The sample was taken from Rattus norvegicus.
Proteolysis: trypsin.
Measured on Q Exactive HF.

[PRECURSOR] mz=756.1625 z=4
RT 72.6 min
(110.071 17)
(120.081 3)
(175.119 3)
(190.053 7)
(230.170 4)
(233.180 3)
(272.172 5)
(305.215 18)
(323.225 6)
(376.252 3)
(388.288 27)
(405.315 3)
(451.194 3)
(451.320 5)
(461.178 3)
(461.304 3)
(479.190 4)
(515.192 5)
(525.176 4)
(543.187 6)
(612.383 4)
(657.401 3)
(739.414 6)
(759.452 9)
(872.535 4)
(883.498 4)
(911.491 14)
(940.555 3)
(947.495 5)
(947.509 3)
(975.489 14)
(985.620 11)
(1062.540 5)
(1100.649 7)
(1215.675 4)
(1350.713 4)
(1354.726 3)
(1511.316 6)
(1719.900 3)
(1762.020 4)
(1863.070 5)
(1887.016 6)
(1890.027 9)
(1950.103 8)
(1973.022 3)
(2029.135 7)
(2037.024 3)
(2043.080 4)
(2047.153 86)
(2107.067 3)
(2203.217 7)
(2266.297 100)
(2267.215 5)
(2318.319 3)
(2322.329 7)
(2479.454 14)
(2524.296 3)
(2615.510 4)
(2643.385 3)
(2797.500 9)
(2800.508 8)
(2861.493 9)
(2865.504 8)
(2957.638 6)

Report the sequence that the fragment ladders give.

A precursor at m/z 756.1625 with charge 4+ means a neutral mass of 3020.621 Da.

y ions: C-terminus first, starting mass water plus a proton (19.018):
y1 175.119: +156.101 = R
y2 272.172: +97.053 = P
y 612.383: +340.211 = unidentified residues
y 759.452: +147.069 = F
y 872.535: +113.083 = L/I
y 985.620: +113.085 = L/I
y 1100.649: +115.029 = D
y 1215.675: +115.026 = D
y 1762.020: +546.345 = a gap (could be K(+304.21) + N, in either order)
y 1863.070: +101.050 = T
y 1950.103: +87.033 = S
y 2047.153: +97.050 = P
y 2479.454: +432.301 = K(+304.21)
What remains between the final y ion and the whole peptide (MH+)? 542.17 = unidentified residues

With a proton (1.007) as the starting point, the b ladder from the N-terminus reads:
b1 190.053: +189.046 = M(+15.99) with the terminal +42.01
b 543.187: +353.134 = unidentified residues
b 975.489: +432.302 = K(+304.21)
b 2037.024: +1061.535 = unidentified residues
b 2524.296: +487.272 = unidentified residues

Given the precursor mass, the b ion at 2524.296 and the y ion at 612.383 break bonds that are 114.04 apart: N
Given the precursor mass, the b ion at 2524.296 and the y ion at 272.172 break bonds that are 226.17 apart: a gap consistent with L/I + L/I

These steps get as far as [+42.0106]-M[+15.9949][353.134]K[+304.2071]PST[546.345]DDLLFN[226.17]PR, leaving the gaps open. I and L are not distinguished.

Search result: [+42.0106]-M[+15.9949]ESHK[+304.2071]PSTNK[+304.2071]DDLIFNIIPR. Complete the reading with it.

The gap of 353.134 is ESH, calculated 353.134.
The gap of 546.345 is NK[+304.2071], calculated 546.345.
The gap of 226.17 is II, calculated 226.168.
Calculated mass 3020.625 Da; observed 3020.621 Da.

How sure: firm, 99%
What each peak is:
| m/z | ion |
|---|---|
| 175.119 | y1+ +R |
| 272.172 | y2+ +P |
| 612.383 | y5+ +NII |
| 759.452 | y6+ +F |
| 872.535 | y7+ +I |
| 985.620 | y8+ +L |
| 1100.649 | y9+ +D |
| 1215.675 | y10+ +D |
| 1762.020 | y12+ +NK[+304.2071] |
| 1863.070 | y13+ +T |
| 1950.103 | y14+ +S |
| 2047.153 | y15+ +P |
| 2479.454 | y16+ +K[+304.2071] |
| 190.053 | b1+ +[+42.0106]-M[+15.9949] |
| 543.187 | b4+ +ESH |
| 975.489 | b5+ +K[+304.2071] |
| 2037.024 | b12+ |
| 2524.296 | b16+ |
| 2029.135 | y15-H2O+ |
| 479.190 | b4-CH4SO+ |
| 525.176 | b4-H2O+ |
| 911.491 | b5-CH4SO+ |
| 1973.022 | b12-CH4SO+ |
| 515.192 | a4+ |
| 947.495 | a5+ |
| 1511.316 | parent++ |
| 657.401 | SHK[+304.2071] internal |
| 947.509 | PSTNK[+304.2071]D internal |
| 110.071 | immonium H |
| 120.081 | immonium F |
| 305.215 | tag ion |